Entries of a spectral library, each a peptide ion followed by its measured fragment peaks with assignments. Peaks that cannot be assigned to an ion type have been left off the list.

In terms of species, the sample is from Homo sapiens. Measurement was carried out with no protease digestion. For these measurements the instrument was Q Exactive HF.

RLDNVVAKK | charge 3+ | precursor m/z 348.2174
129.103,619 "y1-H2O"
130.087,105 "y1-NH3"
147.113,170 "y1"
200.140,136 "internal AK"
257.198,29 "y2-H2O"
270.193,80 "b2"
275.209,132 "y2"
346.246,261 "y3"
385.221,480 "b3"
445.315,298 "y4"
471.269,66 "a4"
482.237,86 "b4-NH3"
499.264,1000 "b4"
570.338,234 "a5"
581.306,56 "b5-NH3"
598.333,201 "b5"
697.401,125 "b6"
ID confidence: confident

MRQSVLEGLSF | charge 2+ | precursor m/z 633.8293
102.055,16 "Imm-E"
120.081,113 "Imm-F"
143.118,18 "internal GL-CO"
159.077,27 "internal EG-CO"
166.087,191 "y1"
171.114,15 "internal GL"
173.129,12 "internal LS-CO"
187.072,18 "internal EG"
201.124,35 "internal LS"
235.108,41 "y2-H2O"
240.135,12 "internal GLS-H2O"
243.135,25 "internal LE"
253.119,509 "y2"
258.146,55 "internal GLS"
271.123,12 "b2-NH3"
288.150,14 "b2"
300.156,43 "internal LEG"
348.193,11 "y3-H2O"
387.189,18 "internal EGLS"
405.215,27 "y4-H2O"
503.241,17 "b4"
552.269,12 "y5"
574.315,28 "a5"
602.310,156 "b5"
665.354,14 "y6"
687.400,33 "a6"
715.394,226 "b6"
816.442,35 "a7"
844.437,421 "b7"
873.465,67 "a8"
883.448,49 "b8-H2O"
901.459,1000 "b8"
986.547,472 "a9"
996.534,49 "b9-H2O"
1014.543,933 "b9"
1073.579,33 "a10"
1083.563,126 "b10-H2O"
1101.575,318 "b10"
ID confidence: confident